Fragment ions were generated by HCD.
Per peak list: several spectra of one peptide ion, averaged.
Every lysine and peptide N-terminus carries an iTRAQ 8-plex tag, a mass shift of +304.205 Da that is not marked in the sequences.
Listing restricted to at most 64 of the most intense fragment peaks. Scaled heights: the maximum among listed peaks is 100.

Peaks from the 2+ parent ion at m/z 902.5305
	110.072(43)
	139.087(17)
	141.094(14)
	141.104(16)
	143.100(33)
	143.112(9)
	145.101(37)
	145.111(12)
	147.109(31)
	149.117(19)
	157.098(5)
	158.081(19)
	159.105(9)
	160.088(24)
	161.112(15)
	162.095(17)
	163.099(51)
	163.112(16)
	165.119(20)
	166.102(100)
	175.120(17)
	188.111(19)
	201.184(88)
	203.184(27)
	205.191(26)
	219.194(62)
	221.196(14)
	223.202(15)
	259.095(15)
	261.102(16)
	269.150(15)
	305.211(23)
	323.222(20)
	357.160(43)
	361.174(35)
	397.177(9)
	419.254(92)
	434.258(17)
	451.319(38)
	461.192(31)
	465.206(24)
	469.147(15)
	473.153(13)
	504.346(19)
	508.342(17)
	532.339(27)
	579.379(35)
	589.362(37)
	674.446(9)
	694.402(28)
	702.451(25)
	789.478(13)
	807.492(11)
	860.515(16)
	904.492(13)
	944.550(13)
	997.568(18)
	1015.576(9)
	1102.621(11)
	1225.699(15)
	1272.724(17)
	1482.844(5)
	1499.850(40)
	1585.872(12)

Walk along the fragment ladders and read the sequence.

Since the precursor at m/z 902.5305 has charge 2+, its neutral mass is 1803.046 Da.

Beginning at water plus a proton (19.018), read the y ions from the C-terminus:
y1 451.319: +432.301 = K(+304.21)
y2 508.342: +57.023 = G
y3 579.379: +71.037 = A
y4 694.402: +115.023 = D
y5 807.492: +113.090 = L/I
y6 944.550: +137.058 = H
y7 1015.576: +71.026 = A
y8 1102.621: +87.045 = S
y10 1272.724: +170.103 = a gap (could be A + V, or G + L/I, in either order)
Subtracting the last y ion from MH+: 531.33 = a gap (could be A + R, or L/I + N, or Q + V, after taking off the terminal +304.21, in either order)

b series (read from the N-terminus; start 1.007, a proton):
b1 419.254: +418.247 = N with the terminal +304.21
b2 532.339: +113.085 = L/I
b3 589.362: +57.023 = G
b4 702.451: +113.089 = L/I
b5 789.478: +87.027 = S
b6 860.515: +71.037 = A
b7 997.568: +137.053 = H
b9 1225.699: +228.131 = a gap (could be D + L/I, or E + V, in either order)
Delta mass, final b ion to full peptide (MH+ minus water): 560.34 = a gap (could be K(+304.21) + Q, in either order)

Result: NIGISAHIDAGK, 1803.046 Da (calculated). The steps do not tell L from I, so the letters chosen there are not shown by the ladders.

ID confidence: 99%
Identified fragments:
419.254,b1
110.072,immonium H
451.319,y1
589.362,b3
579.379,y3
694.402,y4
532.339,b2
702.451,b4
305.211,whole tag
504.346,a2
997.568,b7
508.342,y2
1272.724,y10
860.515,b6
1225.699,b9
944.550,y6
789.478,b5
807.492,y5
1102.621,y8
1015.576,y7
674.446,a4